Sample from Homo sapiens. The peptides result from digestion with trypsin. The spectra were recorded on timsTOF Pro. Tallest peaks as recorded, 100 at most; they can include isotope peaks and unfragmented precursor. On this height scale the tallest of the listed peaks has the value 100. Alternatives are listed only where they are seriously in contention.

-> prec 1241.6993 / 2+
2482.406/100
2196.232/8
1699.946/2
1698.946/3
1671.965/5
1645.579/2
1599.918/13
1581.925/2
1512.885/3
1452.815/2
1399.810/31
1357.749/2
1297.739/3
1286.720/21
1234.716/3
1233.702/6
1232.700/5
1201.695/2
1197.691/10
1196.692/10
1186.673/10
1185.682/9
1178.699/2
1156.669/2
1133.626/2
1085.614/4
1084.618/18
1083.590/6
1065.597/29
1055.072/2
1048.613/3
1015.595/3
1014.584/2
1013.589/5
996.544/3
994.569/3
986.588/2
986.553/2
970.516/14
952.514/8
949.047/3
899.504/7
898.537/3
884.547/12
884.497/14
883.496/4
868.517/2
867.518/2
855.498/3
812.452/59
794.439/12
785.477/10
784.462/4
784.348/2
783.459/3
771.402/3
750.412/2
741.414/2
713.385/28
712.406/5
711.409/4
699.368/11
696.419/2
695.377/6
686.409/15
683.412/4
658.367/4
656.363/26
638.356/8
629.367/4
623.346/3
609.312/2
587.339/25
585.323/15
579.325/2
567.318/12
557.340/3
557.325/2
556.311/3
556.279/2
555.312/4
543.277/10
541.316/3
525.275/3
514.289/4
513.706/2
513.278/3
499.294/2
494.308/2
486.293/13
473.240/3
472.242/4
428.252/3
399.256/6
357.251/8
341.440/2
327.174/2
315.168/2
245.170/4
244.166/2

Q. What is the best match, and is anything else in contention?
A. TALLDAAGVASLLTTAEVVVTEIPK (almost certain, 99%)

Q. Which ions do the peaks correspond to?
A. 244.166: y2 +PK | 357.251: y3 +I | 486.293: y4 +E | 587.339: y5 +T | 686.409: y6 +V | 785.477: y7 +V | 884.547: y8 +V | 1013.589: y9 +E | 1084.618: y10 +A | 1185.682: y11 +T | 1286.720: y12 +T | 1399.810: y13 +L | 1512.885: y14 +L | 1599.918: y15 +S | 399.256: b4 | 514.289: b5 +D | 585.323: b6 +A | 656.363: b7 +A | 713.385: b8 +G | 812.452: b9 +V | 883.496: b10 +A | 970.516: b11 +S | 1196.692: b13 +LL | 1297.739: b14 +T | 867.518: y8-NH3 | 1581.925: y15-H2O | 567.318: b6-H2O | 638.356: b7-H2O | 695.377: b8-H2O | 794.439: b9-H2O | 952.514: b11-H2O | 1065.597: b12-H2O | 784.462: a9 | 855.498: a10 | 1232.700: p-H2O++ | 2482.406: p | 315.168: internal GVAS | 868.517: y8-NH3 13C | 1014.584: y9 13C | 1085.614: y10 13C | 1197.691: b13 13C

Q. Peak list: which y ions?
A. y2, y3, y4, y5, y6, y7, y8, y9, y10, y11, y12, y13, y14 and y15.

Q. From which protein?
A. 60 kDa heat shock protein, mitochondrial (HSPD1, P10809), residues 527 to 551.

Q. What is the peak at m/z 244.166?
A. At m/z 244.166: y2, corresponding to the last 2 residues (PK), charge 1+.

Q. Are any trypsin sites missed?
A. Zero missed sites.